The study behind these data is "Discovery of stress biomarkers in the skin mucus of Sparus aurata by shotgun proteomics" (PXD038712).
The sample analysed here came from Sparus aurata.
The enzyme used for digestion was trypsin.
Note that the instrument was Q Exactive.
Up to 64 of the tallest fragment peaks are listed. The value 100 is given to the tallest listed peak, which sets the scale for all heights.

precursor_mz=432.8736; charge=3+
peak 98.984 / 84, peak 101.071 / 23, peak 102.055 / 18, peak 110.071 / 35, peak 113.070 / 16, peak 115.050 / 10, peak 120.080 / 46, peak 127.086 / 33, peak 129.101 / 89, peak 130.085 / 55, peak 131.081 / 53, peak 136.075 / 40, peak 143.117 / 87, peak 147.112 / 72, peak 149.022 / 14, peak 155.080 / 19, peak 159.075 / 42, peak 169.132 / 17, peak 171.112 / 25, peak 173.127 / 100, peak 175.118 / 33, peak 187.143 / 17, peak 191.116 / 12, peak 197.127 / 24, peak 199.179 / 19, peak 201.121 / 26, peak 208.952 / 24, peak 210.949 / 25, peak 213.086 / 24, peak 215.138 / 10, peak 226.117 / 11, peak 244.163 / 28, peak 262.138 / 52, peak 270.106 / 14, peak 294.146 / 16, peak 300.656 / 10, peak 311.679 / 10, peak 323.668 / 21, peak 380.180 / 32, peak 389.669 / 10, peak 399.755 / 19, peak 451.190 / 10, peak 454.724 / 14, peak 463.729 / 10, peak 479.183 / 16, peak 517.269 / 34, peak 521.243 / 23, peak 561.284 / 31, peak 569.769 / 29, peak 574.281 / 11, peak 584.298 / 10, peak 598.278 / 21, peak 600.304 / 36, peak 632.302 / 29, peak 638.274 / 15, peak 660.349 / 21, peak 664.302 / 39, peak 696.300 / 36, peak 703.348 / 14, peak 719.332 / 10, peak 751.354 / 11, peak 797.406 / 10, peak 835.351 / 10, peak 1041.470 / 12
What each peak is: y1 +K = 147.112; y2 +D = 262.138; y5 +EAV = 561.284; y6 +V = 660.349; y7 +H = 797.406; y8 2+ +E = 463.729; y9 +D = 1041.470; y9 2+ = 521.243; y10 2+ +P = 569.769; y10 3+ = 380.180; y11 2+ +G = 598.278; b2 +TG = 159.075; y1-H2O = 129.101; y1-NH3 = 130.085; y8-H2O 2+ = 454.724; a2 = 131.081; int GPD = 270.106; int PDEH = 479.183; immonium E = 102.055; immonium H = 110.071
First choice: TGPDEHVEAVDK, probability 99%
Explained intensity: 37%
Cleavages seen: 9 of 11
Protein: Alanyl-tRNA synthetase domain containing 1 (AARSD1, A0A671U1Q3)
Organism: Sparus aurata
Precursor neutral mass: 1295.599 Da
Residues the ladder does not order: E8-V10